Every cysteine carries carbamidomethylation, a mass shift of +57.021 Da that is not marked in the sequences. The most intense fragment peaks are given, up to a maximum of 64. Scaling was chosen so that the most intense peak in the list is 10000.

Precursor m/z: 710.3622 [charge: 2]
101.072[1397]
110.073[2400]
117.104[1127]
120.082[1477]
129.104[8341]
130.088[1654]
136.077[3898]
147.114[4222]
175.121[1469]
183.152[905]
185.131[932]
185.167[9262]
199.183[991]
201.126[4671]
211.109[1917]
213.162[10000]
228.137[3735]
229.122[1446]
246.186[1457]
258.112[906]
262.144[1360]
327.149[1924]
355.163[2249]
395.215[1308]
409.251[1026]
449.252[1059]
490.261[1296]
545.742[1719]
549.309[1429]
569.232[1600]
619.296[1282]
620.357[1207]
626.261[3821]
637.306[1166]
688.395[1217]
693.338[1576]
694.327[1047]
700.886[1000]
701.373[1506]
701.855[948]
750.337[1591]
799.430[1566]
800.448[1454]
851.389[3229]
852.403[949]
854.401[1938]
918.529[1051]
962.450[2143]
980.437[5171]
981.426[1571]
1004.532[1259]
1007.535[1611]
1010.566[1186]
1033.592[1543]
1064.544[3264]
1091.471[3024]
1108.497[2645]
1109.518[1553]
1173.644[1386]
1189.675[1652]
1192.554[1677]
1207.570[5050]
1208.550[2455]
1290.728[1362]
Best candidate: IVVQETMEDIDK [99%]
Modified residues: none; Formula: C60H102N14O23S; Calculated monoisotopic mass: 1418.6963 Da; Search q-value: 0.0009; From protein: Calumenin (CALU, O43852); Measured neutral mass: 1418.710 Da; Peptide ends: one end was not made by the enzyme
Annotated peaks:
101.072[1397] "imm(Q)"
110.073[2400] "n/a"
117.104[1127] "n/a"
120.082[1477] "n/a"
129.104[8341] "y1-H2O"
130.088[1654] "y1-NH3"
136.077[3898] "n/a"
147.114[4222] "y1"
175.121[1469] "n/a"
183.152[905] "n/a"
185.131[932] "n/a"
185.167[9262] "a2"
199.183[991] "n/a"
201.126[4671] "n/a"
211.109[1917] "n/a"
213.162[10000] "b2"
228.137[3735] "n/a"
229.122[1446] "n/a"
246.186[1457] "n/a"
258.112[906] "n/a"
262.144[1360] "y2"
327.149[1924] "n/a"
355.163[2249] "n/a"
395.215[1308] "n/a"
409.251[1026] "n/a"
449.252[1059] "n/a"
490.261[1296] "y4"
545.742[1719] "y9-H2O^2"
549.309[1429] "n/a"
569.232[1600] "n/a"
619.296[1282] "y5"
620.357[1207] "n/a"
626.261[3821] "n/a"
637.306[1166] "n/a"
688.395[1217] "n/a"
693.338[1576] "n/a"
694.327[1047] "n/a"
700.886[1000] "n/a"
701.373[1506] "n/a"
701.855[948] "p-NH3^2"
750.337[1591] "y6"
799.430[1566] "n/a"
800.448[1454] "n/a"
851.389[3229] "y7"
852.403[949] "n/a"
854.401[1938] "n/a"
918.529[1051] "n/a"
962.450[2143] "n/a"
980.437[5171] "y8"
981.426[1571] "n/a"
1004.532[1259] "n/a"
1007.535[1611] "n/a"
1010.566[1186] "n/a"
1033.592[1543] "n/a"
1064.544[3264] "n/a"
1091.471[3024] "y9-NH3"
1108.497[2645] "y9"
1109.518[1553] "n/a"
1173.644[1386] "n/a"
1189.675[1652] "n/a"
1192.554[1677] "n/a"
1207.570[5050] "y10"
1208.550[2455] "n/a"
1290.728[1362] "n/a"

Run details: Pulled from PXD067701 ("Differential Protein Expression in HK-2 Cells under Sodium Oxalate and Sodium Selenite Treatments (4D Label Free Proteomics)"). Taxonomy: Homo sapiens. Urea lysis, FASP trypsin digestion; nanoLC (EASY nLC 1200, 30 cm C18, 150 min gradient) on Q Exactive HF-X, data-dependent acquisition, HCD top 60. Experimental condition: strain: HK-2; material: cells. Protease used: trypsin. Note that fragmentation was by HCD.